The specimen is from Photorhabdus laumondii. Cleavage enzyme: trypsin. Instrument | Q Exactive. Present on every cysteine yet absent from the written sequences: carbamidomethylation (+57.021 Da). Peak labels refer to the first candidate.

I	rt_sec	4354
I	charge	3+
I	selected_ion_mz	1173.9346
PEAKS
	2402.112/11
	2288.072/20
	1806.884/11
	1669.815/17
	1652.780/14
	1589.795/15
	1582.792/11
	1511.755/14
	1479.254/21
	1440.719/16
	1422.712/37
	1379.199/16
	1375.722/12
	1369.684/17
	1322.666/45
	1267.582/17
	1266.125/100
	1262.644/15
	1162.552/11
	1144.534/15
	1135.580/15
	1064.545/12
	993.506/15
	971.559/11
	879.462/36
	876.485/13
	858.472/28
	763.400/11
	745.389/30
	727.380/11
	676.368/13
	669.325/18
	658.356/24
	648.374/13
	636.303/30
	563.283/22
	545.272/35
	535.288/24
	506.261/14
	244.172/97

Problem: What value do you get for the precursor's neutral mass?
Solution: 3518.782 Da, which is the difference m/z − 1.00728 multiplied by 3.

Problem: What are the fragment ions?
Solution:
  506.26 y4
  669.33 y5 +Y
  879.46 y7 +PL
  993.51 y8 +N
  1064.55 y9 +A
  1135.58 y10 +A
  1369.68 y12 +SF
  1440.72 y13 +A
  1511.76 y14 +A
  1582.79 y15 +A
  1669.82 y16 +S
  1806.88 y17 +H
  1266.13 y24^2+
  1322.67 y25^2+ +L
  1379.20 y26^2+ +I
  1422.71 y27^2+ +S
  1479.25 y28^2+ +L
  563.28 b6
  676.37 b7 +L
  763.40 b8 +S
  876.49 b9 +I
  545.27 b6-H2O
  658.36 b7-H2O
  745.39 b8-H2O
  858.47 b9-H2O
  971.56 b10-H2O
  535.29 a6
  648.37 a7
  636.30 internal-PLYFD

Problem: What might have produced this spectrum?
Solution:
- LAGTGYLSILPVDQGVEHSAAASFAANPLYFDPK (confident)